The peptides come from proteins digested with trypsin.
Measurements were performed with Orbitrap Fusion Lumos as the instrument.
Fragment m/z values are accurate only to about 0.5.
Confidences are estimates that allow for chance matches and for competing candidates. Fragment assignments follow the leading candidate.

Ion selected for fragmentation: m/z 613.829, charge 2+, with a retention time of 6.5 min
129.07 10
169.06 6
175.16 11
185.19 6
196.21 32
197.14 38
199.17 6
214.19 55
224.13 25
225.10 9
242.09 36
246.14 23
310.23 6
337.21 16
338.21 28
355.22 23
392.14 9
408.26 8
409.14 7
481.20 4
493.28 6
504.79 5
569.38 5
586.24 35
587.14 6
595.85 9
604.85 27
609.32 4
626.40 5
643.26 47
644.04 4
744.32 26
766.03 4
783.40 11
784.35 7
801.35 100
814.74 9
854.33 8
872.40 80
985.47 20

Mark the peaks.
y(1) +R (175.16); y(2) +A (246.14); y(6) (586.24); y(7) +G (643.26); y(8) +T (744.32); y(9) +G (801.35); y(10) +A (872.40); y(11) +L (985.47); y(11)++ (493.28); b(2) +QL (242.09); b(3) +L (355.22); y(6)-NH3 (569.38); y(7)-NH3 (626.40); y(9)-H2O (783.40); y(9)-H2O++ (392.14); y(10)-H2O (854.33); b(2)-H2O (224.13); b(3)-H2O (337.21); b(3)-NH3 (338.21); b(4)-H2O (408.26); a(2) (214.19); precursor-H2O++ (604.85); y(6) isotope (587.14)

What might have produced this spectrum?
QLLAGTGPGGEAR - 99%

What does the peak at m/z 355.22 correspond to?
m/z 355.22 is labelled b(3), which refers to the first 3 residues (QLL), charge 1+.

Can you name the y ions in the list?
y1, y2, y6, y7, y8, y9, y10 and y11.

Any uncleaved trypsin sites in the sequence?
Missed cleavages: none.

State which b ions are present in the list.
b2 and b3.